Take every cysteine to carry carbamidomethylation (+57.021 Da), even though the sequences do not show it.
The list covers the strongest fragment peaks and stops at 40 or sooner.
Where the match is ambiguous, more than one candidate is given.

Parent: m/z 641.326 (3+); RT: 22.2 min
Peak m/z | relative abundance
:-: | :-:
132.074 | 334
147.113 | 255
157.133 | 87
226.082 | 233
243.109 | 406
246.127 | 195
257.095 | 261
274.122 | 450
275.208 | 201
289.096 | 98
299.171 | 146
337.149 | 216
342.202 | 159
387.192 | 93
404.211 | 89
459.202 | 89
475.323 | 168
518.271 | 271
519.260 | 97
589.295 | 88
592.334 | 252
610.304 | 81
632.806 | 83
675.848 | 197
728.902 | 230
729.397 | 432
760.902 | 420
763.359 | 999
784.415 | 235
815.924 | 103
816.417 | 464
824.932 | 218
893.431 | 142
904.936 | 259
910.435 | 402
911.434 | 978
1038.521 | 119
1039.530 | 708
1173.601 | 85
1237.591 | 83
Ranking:
  LCQGLLEQM(ox)DKDSIKK (prob. 90%)
Mods: oxidation on M9; Chemical formula: C80H140N22O28S2; Theoretical neutral mass: 1920.9649 Da; Share of listed intensity explained: 35%; Backbone bonds with an ion: 9 of 15; Protein match: Glutamate decarboxylase (SMACR_12755, A0A8S8ZNC3); Position in protein: 466-481; Neutral mass: 1920.956 Da
Peak identities: [(147.11, "y1"), (246.13, "a2"), (274.12, "b2"), (275.21, "y2"), (299.17, "int QGL"), (459.20, "b4"), (475.32, "y4"), (610.30, "y10-H2O 2+"), (675.85, "y11 2+"), (728.90, "y13-CH4SO 2+"), (760.90, "y13 2+"), (815.92, "y14-H2O 2+"), (816.42, "y14-NH3 2+"), (824.93, "y14 2+"), (904.94, "y15 2+"), (1173.60, "y10-CH4SO"), (1237.59, "y10")]
Probably co-isolated: NQKFPFDQEK, charge 2, m/z 640.82; its peaks: b2 243.11, y3 404.21, b4 518.27, y6 763.36, y7 910.44, y8 1038.52

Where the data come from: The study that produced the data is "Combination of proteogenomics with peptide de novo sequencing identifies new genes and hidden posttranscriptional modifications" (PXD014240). Biological source: Sordaria macrospora. Experimental condition: strain: R19027 (wild type); genotype: wild type; genome: PRJNA391581; material: mycelium; time: 7 days; medium: BMM liquid medium; method: trypsin digestion, pH 8. Proteins were digested with trypsin.